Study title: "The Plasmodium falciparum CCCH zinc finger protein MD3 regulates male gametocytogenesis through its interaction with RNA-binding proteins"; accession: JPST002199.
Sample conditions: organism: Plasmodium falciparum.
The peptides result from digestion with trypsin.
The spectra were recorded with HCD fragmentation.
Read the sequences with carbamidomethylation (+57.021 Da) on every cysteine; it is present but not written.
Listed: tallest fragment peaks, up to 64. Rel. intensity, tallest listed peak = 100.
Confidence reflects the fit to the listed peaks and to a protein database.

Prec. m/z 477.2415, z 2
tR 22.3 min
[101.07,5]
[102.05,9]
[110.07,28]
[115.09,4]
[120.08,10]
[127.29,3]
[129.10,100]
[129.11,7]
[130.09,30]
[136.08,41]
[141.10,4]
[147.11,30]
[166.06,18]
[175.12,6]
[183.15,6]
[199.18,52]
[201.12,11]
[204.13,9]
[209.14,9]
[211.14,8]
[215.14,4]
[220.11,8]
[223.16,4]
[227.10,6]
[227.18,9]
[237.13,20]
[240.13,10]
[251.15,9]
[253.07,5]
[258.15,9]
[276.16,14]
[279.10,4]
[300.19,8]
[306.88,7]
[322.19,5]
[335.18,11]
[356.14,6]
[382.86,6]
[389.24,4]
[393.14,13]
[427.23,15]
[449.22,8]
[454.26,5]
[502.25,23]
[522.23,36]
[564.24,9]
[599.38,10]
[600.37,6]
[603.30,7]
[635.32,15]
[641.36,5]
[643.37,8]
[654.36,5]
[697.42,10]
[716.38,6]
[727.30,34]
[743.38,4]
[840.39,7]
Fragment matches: [(129.10, "y1-H2O"), (130.09, "y1-NH3"), (136.08, "imm Y"), (147.11, "y1"), (199.18, "a2"), (204.13, "y2"), (227.18, "b2"), (335.18, "y3"), (393.14, "internal-YDN"), (449.22, "y4"), (564.24, "y5"), (727.30, "y6"), (840.39, "y7")]
Likeliest peptide: IIYDNMGK (confidence 99%)
PTMs: none
Precursor mass error: -0.4 ppm
Share of listed intensity explained: 46%
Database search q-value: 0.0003
Precursor neutral mass: 952.468 Da
Probably co-isolated: RSYDIPPPKLDK (3+), giving b4 522.23, y5 600.37, b5 635.32, y6 697.42